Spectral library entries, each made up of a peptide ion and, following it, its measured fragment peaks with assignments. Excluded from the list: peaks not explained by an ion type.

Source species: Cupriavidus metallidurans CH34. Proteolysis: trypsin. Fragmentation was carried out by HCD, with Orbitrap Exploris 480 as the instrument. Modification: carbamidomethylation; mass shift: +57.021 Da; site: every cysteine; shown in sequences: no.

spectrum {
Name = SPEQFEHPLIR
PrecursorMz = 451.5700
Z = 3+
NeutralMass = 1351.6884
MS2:
157.097 : 33 a2,
158.092 : 13 y1-NH3,
175.119 : 76 y1,
249.674 : 30 y4++,
288.203 : 8 y2,
318.203 : 13 y5++,
422.559 : 13 y10+++,
456.257 : 22 y7++,
481.313 : 5 y4-NH3,
498.339 : 100 y4,
511.284 : 10 y8-H2O++,
575.801 : 12 y9-H2O++,
635.396 : 26 y5,
764.442 : 15 y6,
911.509 : 20 y7
}
Confidence: near certain, 99%